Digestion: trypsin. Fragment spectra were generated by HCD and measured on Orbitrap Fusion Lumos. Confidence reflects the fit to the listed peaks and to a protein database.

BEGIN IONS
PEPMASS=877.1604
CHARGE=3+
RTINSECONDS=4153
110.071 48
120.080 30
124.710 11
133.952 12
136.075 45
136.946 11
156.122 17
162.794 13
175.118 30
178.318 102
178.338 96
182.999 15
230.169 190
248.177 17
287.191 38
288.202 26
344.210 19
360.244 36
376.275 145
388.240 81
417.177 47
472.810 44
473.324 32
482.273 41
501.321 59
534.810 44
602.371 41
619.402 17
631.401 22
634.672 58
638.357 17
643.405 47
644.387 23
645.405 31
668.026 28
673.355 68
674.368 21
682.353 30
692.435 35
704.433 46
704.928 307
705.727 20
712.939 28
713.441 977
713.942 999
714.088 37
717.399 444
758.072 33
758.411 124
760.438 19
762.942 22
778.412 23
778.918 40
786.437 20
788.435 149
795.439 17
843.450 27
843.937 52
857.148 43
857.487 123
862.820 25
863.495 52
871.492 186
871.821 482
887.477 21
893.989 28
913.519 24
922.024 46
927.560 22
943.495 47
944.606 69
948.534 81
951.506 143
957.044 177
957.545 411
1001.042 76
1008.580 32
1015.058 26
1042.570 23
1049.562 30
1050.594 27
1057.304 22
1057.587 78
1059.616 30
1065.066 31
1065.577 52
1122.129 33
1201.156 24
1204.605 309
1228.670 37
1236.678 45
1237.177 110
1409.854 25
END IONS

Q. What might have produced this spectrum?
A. [TMT6plex]-GTITDAPGFDPLRDAEVLRK[TMT6plex]
Match probability: 99%

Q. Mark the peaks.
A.
  120.080 imm F
  230.169 whole tag
  287.191 b(1)
  360.244 a(2)
  376.275 y(1)
  388.240 b(2)
  417.177 internal PGFD
  472.810 y(6)^2+
  473.324 a(3)
  482.273 internal DPLR
  501.321 b(3)
  602.371 b(4)
  682.353 internal PLRDAE
  704.433 y(10)-18^2+
  704.928 y(10)-17^2+
  713.441 y(10)^2+
  713.942 y(10)^2+ isotope
  717.399 b(5)
  760.438 a(6)
  788.435 b(6)
  871.492 p-17^3+
  871.821 p-17^3+ isotope
  944.606 y(6)
  948.534 y(15)-17^2+
  957.044 y(15)^2+
  1049.562 b(18)^2+
  1204.605 b(10)